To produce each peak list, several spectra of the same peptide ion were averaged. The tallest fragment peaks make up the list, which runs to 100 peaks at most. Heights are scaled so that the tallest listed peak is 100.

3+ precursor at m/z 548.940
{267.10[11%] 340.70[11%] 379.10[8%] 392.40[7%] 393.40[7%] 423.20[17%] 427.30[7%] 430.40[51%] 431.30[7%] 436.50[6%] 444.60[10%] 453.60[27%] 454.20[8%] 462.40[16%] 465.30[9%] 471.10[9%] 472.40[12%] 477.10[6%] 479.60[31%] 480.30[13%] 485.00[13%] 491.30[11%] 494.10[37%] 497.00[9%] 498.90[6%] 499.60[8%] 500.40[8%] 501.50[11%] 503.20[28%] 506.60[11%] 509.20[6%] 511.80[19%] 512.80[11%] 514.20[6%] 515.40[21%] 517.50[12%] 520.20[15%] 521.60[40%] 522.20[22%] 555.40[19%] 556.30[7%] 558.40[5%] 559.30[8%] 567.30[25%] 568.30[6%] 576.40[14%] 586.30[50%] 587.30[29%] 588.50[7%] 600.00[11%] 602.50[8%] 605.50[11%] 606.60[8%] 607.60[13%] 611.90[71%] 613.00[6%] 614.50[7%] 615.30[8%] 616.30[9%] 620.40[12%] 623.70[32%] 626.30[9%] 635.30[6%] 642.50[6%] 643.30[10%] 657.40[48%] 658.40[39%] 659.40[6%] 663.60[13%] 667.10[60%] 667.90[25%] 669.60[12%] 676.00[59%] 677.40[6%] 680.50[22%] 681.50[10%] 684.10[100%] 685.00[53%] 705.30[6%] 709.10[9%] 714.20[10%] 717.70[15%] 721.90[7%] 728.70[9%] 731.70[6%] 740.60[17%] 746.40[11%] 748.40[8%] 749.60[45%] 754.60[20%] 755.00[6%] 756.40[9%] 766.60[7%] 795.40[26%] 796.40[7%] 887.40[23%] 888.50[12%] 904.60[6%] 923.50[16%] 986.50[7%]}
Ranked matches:
#1 M(+15.99)FQLSVQDIHPGEK	99%
Mods: oxidation on M1
Share of listed intensity explained: 24%
Species: Escherichia coli
Order not shown by the fragments: P11-K14
Annotation:
- b3, 423.20
- y4, 430.40
- y4 isotope, 431.30
- y8++, 462.40
- y9++, 511.80
- y10++, 555.40
- y5, 567.30
- y5 isotope, 568.30
- y11++, 611.90
- y12++, 676.00
- y6, 680.50
- y6 isotope, 681.50
- y13++, 749.60
- y7, 795.40
- y7 isotope, 796.40
- y8, 923.50

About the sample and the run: The sample derives from Escherichia coli. Spectra were acquired by CID fragmentation. Fragments were measured at unit resolution, so match them within 0.5 m/z.